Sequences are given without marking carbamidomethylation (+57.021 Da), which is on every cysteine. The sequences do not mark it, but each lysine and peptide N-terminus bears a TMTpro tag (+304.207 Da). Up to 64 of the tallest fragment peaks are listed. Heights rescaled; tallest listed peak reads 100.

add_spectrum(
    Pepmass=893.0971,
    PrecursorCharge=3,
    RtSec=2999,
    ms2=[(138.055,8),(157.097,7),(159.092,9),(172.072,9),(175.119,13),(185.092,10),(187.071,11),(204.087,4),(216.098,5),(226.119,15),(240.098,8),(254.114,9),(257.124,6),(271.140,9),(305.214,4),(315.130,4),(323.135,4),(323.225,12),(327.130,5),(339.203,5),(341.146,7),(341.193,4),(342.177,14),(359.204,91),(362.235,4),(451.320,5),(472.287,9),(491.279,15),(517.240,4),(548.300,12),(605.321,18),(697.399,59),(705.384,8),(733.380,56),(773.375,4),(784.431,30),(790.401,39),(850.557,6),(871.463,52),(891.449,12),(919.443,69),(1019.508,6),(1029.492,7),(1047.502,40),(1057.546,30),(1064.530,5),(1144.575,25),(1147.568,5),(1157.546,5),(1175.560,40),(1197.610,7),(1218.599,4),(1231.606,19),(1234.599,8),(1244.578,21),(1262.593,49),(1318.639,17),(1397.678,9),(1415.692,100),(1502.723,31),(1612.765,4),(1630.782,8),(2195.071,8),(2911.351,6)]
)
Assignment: GEGGQGEQQSPSSSWSSPQIPSR
Match probability: 0.99
Formula: C105[13C]7H174N32[15N]2O42
Intensity explained: 89%
Bond coverage: 20 of 22
Protein match: 1-phosphatidylinositol 3-phosphate 5-kinase (Pikfyve, A0A8I5YBG1)
Precursor neutral mass: 2676.269 Da
Matched peaks: 175.119 (y1), 359.204 (y3), 472.287 (y4), 697.399 (y6), 784.431 (y7), 871.463 (y8), 1057.546 (y9), 1144.575 (y10), 1231.606 (y11), 1318.639 (y12), 1415.692 (y13), 1502.723 (y14), 1630.782 (y15), 362.235 (b1), 491.279 (b2), 548.300 (b3), 605.321 (b4), 733.380 (b5), 790.401 (b6), 919.443 (b7), 1047.502 (b8), 1175.560 (b9), 1262.593 (b10), 341.193 (y3-H2O), 342.177 (y3-NH3), 1397.678 (y13-H2O), 1612.765 (y15-H2O), 773.375 (b6-NH3), 1029.492 (b8-H2O), 1157.546 (b9-H2O), 1244.578 (b10-H2O), 705.384 (a5), 891.449 (a7), 1019.508 (a8), 1147.568 (a9), 1234.599 (a10), 157.097 (int SP-CO), 185.092 (int SP), 187.071 (int EG), 216.098 (int QS), 226.119 (int PQ), 257.124 (int QQ), 315.130 (int QGE), 339.203 (int PQI), 159.092 (imm W), 305.214 (intact tag)

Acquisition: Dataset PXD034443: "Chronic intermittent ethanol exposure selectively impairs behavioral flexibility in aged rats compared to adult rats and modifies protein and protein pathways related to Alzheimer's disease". The sample under study is from Rattus norvegicus. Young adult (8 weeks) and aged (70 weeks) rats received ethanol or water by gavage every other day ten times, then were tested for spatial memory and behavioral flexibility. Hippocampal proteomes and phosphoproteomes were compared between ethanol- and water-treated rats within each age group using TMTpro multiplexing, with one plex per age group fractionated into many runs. The sample: material: hippocampus; time: young adult (8 weeks old at start); tmt mix: ethanol gavage and water gavage rats; fraction: 14. The peptides come from proteins digested with trypsin. The data come from Q Exactive HF.